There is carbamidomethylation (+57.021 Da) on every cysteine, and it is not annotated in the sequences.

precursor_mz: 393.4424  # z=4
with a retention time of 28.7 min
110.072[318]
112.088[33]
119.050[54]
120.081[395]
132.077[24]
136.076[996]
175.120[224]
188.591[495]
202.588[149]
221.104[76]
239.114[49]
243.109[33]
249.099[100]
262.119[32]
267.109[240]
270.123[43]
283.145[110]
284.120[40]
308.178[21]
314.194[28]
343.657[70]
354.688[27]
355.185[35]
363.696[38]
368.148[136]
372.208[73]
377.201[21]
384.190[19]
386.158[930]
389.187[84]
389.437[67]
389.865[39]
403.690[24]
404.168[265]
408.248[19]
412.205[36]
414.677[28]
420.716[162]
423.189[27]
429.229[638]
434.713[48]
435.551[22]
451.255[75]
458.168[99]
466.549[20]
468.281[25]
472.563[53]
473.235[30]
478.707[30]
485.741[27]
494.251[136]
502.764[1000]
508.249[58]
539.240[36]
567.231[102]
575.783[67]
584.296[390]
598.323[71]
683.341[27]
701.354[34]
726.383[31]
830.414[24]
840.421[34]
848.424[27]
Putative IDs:
- HEHYFNQFHRR: confident
PTMs: none; Chemical formula: C71H95N25O17; Calculated monoisotopic mass: 1569.7338 Da; Bonds covered: 8 of 10; From protein: Calreticulin-3 (CALR3, Q96L12); Organism: Homo sapiens; Order not fixed by the main ion series: H1-E2, H9-R10
Peak labels: 110.072 -> Imm-H, 112.088 -> Imm-R-NH3, 120.081 -> Imm-F, 136.076 -> Imm-Y, 175.120 -> y1+, 202.588 -> b3++, 239.114 -> a2+, 243.109 -> internal NQ, 249.099 -> b2-H2O+, 262.119 -> internal FN, 267.109 -> b2+, 284.120 -> b4++, 308.178 -> y4++, 314.194 -> y2-NH3+, 363.696 -> y5-NH3++, 372.208 -> y5++, 386.158 -> b3-H2O+, 389.187 -> precursor-NH3++++, 389.437 -> precursor-NH3++++ isotope, 389.865 -> y8+++, 404.168 -> b3+, 414.677 -> b6++, 420.716 -> y6-NH3++, 429.229 -> y6++, 435.551 -> y9+++, 451.255 -> y3-NH3+, 468.281 -> y3+, 478.707 -> b7++, 494.251 -> y7-NH3++, 502.764 -> y7++, 539.240 -> a4+, 567.231 -> b4+, 575.783 -> y8-NH3++, 584.296 -> y8++, 598.323 -> y4-NH3+, 726.383 -> y5-NH3+, 840.421 -> y6-NH3+

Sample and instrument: The sample analysed here came from Homo sapiens. The digestion used trypsin. Fragmentation used: HCD.